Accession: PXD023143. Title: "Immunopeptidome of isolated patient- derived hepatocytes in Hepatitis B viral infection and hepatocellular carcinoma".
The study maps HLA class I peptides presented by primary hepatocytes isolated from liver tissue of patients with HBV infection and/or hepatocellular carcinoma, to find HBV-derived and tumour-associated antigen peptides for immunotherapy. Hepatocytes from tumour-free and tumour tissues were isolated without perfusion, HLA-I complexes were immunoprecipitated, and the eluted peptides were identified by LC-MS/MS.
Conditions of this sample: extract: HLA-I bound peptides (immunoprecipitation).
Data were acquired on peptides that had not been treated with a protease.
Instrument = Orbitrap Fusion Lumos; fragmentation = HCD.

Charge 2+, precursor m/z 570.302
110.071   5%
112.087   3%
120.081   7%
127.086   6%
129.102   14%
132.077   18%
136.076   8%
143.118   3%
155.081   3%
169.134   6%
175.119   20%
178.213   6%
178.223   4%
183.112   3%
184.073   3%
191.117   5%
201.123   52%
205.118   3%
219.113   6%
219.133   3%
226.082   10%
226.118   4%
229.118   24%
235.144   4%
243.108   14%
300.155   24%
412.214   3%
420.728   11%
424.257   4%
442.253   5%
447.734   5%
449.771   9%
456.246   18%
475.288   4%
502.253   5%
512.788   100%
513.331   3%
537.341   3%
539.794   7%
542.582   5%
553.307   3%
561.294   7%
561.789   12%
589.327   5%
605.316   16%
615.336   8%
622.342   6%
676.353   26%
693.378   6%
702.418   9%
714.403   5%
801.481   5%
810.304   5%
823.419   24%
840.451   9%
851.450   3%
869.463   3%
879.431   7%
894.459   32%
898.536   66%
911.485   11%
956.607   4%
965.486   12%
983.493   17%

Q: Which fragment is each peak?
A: 112.087 imm R-NH3, 120.081 imm F, 136.076 imm Y, 175.119 y1+, 191.117 internal AF-CO, 201.123 a2+, 219.113 internal AF, 229.118 b2+, 300.155 b3+, 412.214 y6-NH3++, 420.728 y6++, 442.253 y3-NH3+, 447.734 y7-NH3++, 456.246 y7++, 512.788 y8++, 561.294 p-H2O++, 561.789 p-NH3++, 605.316 y4-NH3+, 622.342 y4+, 676.353 y5-NH3+, 693.378 y5+, 823.419 y6-NH3+, 840.451 y6+, 894.459 y7-NH3+, 911.485 y7+, 965.486 b8+

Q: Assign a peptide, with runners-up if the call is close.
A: DIAFAYQRR (0.99)

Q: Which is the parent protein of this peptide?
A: Annexin A2 (ANXA2, P07355), residues 70 to 78.

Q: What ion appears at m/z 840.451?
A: m/z 840.451 is due to y6+, that is, the last 6 residues (FAYQRR), charge 1+.

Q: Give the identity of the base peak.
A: The ion at m/z 512.788 is y8++, corresponding to the last 8 residues (IAFAYQRR), charge 2+.

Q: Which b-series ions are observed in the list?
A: b2, b3 and b8.